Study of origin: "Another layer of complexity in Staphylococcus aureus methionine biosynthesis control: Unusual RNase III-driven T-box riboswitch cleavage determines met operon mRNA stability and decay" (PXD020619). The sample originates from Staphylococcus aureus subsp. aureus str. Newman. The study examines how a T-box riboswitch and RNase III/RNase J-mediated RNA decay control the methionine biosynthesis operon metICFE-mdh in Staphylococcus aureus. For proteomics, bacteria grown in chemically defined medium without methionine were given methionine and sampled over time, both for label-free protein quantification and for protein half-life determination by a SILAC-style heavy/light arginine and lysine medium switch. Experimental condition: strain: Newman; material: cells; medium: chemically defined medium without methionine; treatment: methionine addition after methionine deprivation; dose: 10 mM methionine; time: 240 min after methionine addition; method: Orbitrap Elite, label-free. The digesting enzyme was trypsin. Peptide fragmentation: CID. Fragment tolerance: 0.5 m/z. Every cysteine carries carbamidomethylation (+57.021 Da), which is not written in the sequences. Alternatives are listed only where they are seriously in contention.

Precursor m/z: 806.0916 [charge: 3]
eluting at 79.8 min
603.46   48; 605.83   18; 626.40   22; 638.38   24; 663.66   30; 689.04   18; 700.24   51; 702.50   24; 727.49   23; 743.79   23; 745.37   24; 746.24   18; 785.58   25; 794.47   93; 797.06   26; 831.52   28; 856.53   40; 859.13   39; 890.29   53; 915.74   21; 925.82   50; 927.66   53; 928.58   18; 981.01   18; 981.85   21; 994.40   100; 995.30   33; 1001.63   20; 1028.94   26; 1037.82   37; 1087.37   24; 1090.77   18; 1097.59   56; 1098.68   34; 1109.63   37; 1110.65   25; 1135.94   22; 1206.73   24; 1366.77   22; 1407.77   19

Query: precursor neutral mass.
Computed: 2415.253 Da. Method: (m/z − 1.00728) × 3.

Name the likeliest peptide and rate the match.
TSIQHAGVPWEIGLAETHQTLK, probability 0.99

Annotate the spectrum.
626.40 = y(5), 727.49 = y(6), 856.53 = y(7), 927.66 = y(8), 1097.59 = y(10), 605.83 = y(11)++, 890.29 = y(16)++, 925.82 = y(17)++, 994.40 = y(18)++, 743.79 = y(20)+++, 638.38 = b(6), 794.47 = b(8), 1206.73 = b(11), 689.04 = b(13)++, 745.37 = b(14)++, 1028.94 = b(19)++, 1135.94 = b(21)++, 928.58 = y(8) 13C, 1098.68 = y(10) 13C